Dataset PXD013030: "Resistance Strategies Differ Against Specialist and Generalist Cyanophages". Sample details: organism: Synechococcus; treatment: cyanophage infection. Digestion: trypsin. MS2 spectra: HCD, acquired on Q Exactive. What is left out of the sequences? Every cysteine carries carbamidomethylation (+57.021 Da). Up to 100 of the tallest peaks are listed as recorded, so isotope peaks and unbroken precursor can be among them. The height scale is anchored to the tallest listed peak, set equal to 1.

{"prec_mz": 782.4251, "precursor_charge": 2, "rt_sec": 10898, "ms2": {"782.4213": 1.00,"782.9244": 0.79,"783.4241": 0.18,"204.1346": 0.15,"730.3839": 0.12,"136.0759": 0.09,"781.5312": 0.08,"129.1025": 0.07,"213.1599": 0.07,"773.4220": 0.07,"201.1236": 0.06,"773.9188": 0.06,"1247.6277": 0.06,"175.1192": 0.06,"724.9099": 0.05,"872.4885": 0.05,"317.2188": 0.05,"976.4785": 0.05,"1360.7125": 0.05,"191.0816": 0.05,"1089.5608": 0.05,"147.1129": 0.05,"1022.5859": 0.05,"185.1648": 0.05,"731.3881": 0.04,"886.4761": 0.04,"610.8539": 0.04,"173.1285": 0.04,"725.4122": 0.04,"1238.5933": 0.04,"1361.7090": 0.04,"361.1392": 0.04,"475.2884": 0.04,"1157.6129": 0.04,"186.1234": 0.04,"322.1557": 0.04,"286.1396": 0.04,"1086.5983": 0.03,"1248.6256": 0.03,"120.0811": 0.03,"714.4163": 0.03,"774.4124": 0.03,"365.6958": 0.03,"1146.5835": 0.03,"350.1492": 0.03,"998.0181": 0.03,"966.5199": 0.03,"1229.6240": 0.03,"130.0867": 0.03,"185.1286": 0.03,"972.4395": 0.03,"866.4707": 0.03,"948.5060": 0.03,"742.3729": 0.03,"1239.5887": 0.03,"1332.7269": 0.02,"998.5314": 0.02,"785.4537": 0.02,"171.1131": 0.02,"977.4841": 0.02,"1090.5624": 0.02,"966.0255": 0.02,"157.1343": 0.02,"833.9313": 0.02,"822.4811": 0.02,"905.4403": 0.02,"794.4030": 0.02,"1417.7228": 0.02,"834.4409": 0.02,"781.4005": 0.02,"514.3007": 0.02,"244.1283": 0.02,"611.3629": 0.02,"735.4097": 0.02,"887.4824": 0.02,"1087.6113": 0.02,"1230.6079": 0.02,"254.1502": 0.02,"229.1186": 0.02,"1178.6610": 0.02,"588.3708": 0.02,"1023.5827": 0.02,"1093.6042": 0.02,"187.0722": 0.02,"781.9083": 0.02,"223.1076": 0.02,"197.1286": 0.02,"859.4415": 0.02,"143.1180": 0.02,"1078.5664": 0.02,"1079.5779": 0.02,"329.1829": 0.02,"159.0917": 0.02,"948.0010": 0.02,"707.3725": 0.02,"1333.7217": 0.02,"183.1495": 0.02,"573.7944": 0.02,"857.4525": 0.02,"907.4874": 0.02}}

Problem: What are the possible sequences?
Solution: DLDRIEYALGTIGK, 99%

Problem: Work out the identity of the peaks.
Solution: 147.11 y1, 204.13 y2, 317.22 y3, 475.29 y5, 588.37 y6, 822.48 y8, 610.85 y11^2, 724.91 y13^2, 229.12 b2, 742.37 b6, 905.44 b7, 976.48 b8, 1089.56 b9, 1146.58 b10, 573.79 b10^2, 1247.63 b11, 1360.71 b12, 1417.72 b13, 129.10 y1-18, 130.09 y1-17, 186.12 y2-18, 1229.62 b11-18, 1230.61 b11-17, 201.12 a2, 773.42 precursor-18^2, 782.42 precursor^2, 329.18 internal GTIG, 136.08 immonium Y, 725.41 y13^2 iso1, 773.92 precursor-18^2 iso1, 782.92 precursor^2 iso1, 783.42 precursor^2 iso2, 977.48 b8 iso1, 1090.56 b9 iso1, 1248.63 b11 iso1, 1361.71 b12 iso1

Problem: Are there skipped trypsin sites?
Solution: 1 altogether: after R4.

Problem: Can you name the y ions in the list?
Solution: y1, y2, y3, y5, y6, y8, y11 and y13.

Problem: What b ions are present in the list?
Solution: b2, b6, b7, b8, b9, b10, b11, b12 and b13.

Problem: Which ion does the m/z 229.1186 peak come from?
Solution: Ion: b2. m/z: 229.1186. Corresponds to the first 2 residues (DL), charge 1+.